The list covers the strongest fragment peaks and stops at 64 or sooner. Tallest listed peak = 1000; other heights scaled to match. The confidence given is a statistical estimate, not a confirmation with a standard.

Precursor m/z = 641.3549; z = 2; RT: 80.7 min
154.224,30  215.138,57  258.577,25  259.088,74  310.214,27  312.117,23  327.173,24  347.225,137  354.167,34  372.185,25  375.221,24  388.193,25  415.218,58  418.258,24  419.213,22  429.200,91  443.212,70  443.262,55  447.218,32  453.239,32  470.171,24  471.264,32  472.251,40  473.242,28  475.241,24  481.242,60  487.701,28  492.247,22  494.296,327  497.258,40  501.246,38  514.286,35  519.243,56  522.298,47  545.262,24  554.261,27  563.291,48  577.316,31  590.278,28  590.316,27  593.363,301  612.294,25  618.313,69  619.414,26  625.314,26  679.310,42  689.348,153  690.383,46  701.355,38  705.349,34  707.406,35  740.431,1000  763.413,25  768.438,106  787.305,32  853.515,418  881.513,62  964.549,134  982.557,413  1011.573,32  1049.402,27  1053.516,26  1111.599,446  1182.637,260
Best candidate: VAEEIFVFSLK 0.99
PTMs: none; Chemical formula: C62H96N12O17; Mass error: -5.0 ppm; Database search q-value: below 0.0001; Protein match: Zona pellucida sperm-binding protein 3 (LOC109059198, A0A9Q9W3M4); Residues: 256-266; Observed mass: 1280.695 Da; Order taken from the database: S9-K11
Peaks accounted for:
y3 347.23
y4 494.30
y5 593.36
y6 740.43
y7 853.52
y8 982.56
y9 1111.60
y10 1182.64
b4 429.20
b6 689.35
y7-H2O++ 418.26
y8-H2O 964.55
AEEI internal 443.21
FVFS internal 481.24
EEIF internal 519.24

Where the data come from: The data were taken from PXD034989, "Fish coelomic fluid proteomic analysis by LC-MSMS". Cleaved with trypsin. Measured on timsTOF Pro.